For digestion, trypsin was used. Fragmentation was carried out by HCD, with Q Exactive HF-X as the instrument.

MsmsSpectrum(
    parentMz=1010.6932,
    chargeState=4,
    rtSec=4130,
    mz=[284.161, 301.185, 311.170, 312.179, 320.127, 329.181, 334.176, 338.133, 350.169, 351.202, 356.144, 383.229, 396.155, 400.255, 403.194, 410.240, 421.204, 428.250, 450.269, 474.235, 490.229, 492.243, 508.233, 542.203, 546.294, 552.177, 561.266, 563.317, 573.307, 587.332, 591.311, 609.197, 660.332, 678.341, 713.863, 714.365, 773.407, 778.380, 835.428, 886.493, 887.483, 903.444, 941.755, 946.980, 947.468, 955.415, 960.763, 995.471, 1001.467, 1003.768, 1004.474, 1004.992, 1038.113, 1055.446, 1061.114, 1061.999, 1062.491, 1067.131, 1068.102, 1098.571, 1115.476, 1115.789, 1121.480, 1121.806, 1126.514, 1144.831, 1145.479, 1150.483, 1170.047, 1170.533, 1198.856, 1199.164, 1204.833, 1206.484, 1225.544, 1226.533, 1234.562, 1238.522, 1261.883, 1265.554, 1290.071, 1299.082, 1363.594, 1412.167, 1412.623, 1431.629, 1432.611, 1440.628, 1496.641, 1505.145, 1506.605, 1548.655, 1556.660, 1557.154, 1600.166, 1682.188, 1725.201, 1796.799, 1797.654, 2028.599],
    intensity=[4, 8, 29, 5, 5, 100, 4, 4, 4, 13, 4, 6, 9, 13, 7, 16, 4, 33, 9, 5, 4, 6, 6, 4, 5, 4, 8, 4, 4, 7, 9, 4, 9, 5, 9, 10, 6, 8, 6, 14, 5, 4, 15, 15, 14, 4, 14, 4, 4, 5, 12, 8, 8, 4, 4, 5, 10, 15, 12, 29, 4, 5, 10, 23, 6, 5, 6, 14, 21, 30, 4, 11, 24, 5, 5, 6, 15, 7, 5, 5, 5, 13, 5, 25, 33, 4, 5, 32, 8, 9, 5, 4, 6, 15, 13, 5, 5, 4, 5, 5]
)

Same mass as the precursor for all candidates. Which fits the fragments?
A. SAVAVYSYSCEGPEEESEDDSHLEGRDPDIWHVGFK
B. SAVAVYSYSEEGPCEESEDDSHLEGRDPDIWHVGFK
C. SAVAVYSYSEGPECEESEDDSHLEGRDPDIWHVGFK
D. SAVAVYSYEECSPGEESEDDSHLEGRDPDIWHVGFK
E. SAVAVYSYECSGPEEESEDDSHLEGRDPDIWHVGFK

Answer: A
Matches (b and y ions) = 34 for A, 28 for B, 28 for C, 26 for D and 30 for E.

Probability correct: 0.99
Assigned peaks: {"301.185": "a4", "311.170": "b4-H2O", "329.181": "b4", "334.176": "y3-NH3", "338.133": "internal SYS", "350.169": "internal VYS", "351.202": "y3", "356.144": "internal PEE", "400.255": "a5", "410.240": "b5-H2O", "421.204": "internal AVYS", "428.250": "b5", "450.269": "y4", "563.317": "a6", "573.307": "b6-H2O", "587.332": "y5", "591.311": "b6", "660.332": "b7-H2O", "678.341": "b7", "713.863": "y12²⁺", "714.365": "y12²⁺ iso1", "773.407": "y6", "778.380": "y13²⁺", "886.493": "y7", "903.444": "y15²⁺", "941.755": "y24³⁺", "946.980": "y16²⁺", "960.763": "y25³⁺", "995.471": "y17-H2O²⁺", "1003.768": "y26³⁺", "1004.474": "y17²⁺", "1038.113": "y27³⁺", "1061.999": "y18²⁺", "1067.131": "y28³⁺", "1098.571": "y9", "1121.480": "y29³⁺", "1121.806": "y29³⁺ iso1", "1126.514": "y19²⁺", "1150.483": "y30³⁺", "1170.047": "y20²⁺", "1204.833": "y31³⁺", "1225.544": "y21-H2O²⁺", "1234.562": "y21²⁺", "1290.071": "y22-H2O²⁺", "1299.082": "y22²⁺", "1363.594": "y23²⁺", "1431.629": "y25-H2O²⁺", "1440.628": "y25²⁺", "1496.641": "y26-NH3²⁺", "1505.145": "y26²⁺", "1556.660": "y27²⁺", "1557.154": "y27²⁺ iso1", "1600.166": "y28²⁺", "1725.201": "y30²⁺"}